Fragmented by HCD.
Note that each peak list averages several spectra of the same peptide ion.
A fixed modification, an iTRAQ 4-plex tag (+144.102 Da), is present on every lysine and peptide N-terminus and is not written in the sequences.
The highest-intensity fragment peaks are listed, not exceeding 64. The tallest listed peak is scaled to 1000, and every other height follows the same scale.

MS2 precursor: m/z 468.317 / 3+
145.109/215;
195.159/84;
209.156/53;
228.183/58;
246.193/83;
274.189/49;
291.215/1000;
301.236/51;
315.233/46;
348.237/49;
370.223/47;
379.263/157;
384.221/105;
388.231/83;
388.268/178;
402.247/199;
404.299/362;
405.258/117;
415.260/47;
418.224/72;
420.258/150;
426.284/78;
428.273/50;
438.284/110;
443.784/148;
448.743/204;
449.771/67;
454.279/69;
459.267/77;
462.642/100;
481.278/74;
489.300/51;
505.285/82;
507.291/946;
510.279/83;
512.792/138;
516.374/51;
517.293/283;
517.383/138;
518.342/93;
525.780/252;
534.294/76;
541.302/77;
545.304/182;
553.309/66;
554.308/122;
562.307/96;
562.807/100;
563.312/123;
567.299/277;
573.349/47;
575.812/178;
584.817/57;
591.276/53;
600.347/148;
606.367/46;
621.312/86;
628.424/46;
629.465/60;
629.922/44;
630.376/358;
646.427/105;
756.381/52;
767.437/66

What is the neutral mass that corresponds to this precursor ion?
It is 1401.929 Da, since (m/z − 1.00728) × 3 gives that value.

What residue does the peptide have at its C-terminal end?
Lysine, K.

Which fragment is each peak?
ion	m/z
tag ion	145.109
b1++	209.156
y1-NH3	274.189
y1	291.215
b3++	315.233
b4++	379.263
y2	404.299
b5++	443.784
parent-NH3+++	462.642
b2	516.374
y3	517.383
y4-H2O	628.424
b3	629.465
y4	646.427

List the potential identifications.
1. KVLQEIIK [high]

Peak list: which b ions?
b1, b2, b3, b4 and b5.

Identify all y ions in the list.
y1, y2, y3 and y4.

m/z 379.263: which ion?
The ion b4++ accounts for m/z 379.263: the first 4 residues (KVLQ), charge 2+.